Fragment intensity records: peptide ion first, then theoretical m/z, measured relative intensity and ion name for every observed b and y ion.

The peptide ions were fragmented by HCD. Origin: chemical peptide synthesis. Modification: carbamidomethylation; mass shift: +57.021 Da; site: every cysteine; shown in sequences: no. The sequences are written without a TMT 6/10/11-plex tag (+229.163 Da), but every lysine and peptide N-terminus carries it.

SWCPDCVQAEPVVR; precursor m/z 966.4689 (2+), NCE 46
1429.656	1 y12
1269.626	3 y11
1262.550	2 b8
1172.573	1 y10
1134.491	3 b7
1057.546	12 y9
1035.423	14 b6
897.515	3 y8
875.392	30 b5
798.447	3 y7
670.388	5 y6
663.312	54 b3
635.316	39 y11++
599.351	3 y5
503.282	31 b2
470.309	70 y4
373.256	3 y3
317.202	100 b1
274.187	12 y2
175.119	80 y1

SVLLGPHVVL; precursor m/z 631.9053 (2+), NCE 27
933.572	1 b7
699.460	4 b5
642.439	3 b4
621.372	2 y6
566.358	82 b9++
564.350	2 y5
529.355	2 b3
516.824	100 b8++
467.298	85 y4

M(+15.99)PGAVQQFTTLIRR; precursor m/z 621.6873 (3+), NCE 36
1034.611	6 y8
957.503	6 b7
906.552	12 y7
844.971	6 b13++
829.444	12 b6
759.484	18 y6
743.928	100 y13++
701.385	24 b5
658.436	12 y5
602.317	35 b4
581.838	12 y9++
557.388	6 y4
517.809	6 y8++
453.780	6 y7++
380.245	6 y6++
377.206	18 b1
175.119	59 y1

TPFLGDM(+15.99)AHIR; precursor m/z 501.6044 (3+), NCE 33
1078.544	2 b8
1007.507	1 b7
928.467	4 y8
860.472	15 b6
815.383	24 y7
758.361	5 y6
745.445	6 b5
688.423	11 b4
643.334	7 y5
608.305	2 b9++
586.798	2 y10++
575.339	100 b3
496.299	21 y4
464.737	3 y8++
428.271	2 b2
425.262	17 y3
408.195	8 y7++
379.684	5 y6++
331.218	34 b1
322.171	7 y5++
288.203	11 y2
248.653	3 y4++
213.135	5 y3++
175.119	12 y1

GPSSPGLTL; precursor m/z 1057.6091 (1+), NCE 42
825.467	3 b7
712.383	20 b6
655.361	1 b5
558.308	44 b4
500.308	14 y5
471.276	64 b3
384.244	14 b2
287.192	100 b1
233.150	12 y2
132.102	1 y1

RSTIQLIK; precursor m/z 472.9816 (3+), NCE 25
1041.662	5 b7
944.634	4 y6
928.578	13 b6
843.586	8 y5
815.494	10 b5
730.502	21 y4
687.435	10 b4
602.444	67 y3
574.351	4 b3
521.335	46 b7++
489.360	100 y2
464.793	93 b6++
408.250	86 b5++
376.276	96 y1
365.755	4 y4++
344.221	16 b4++
301.726	4 y3++
287.679	18 b3++
245.184	11 y2++
237.155	7 b2++
193.639	6 b1++

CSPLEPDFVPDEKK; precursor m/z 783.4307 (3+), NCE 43
1532.872	1 y9
1320.793	1 y7
1274.629	2 b9
1175.560	4 b8
1173.724	2 y6
1074.656	32 y5
1028.492	30 b7
977.603	5 y4
862.576	16 y3
816.412	68 b5
766.940	3 y9++
733.534	11 y2
718.414	2 y8++
687.370	48 b4
660.900	4 y7++
587.366	4 y6++
574.286	6 b3
537.832	36 y5++
489.305	3 y4++
477.233	100 b2
431.792	31 y3++
390.201	88 b1
376.276	39 y1
367.270	8 y2++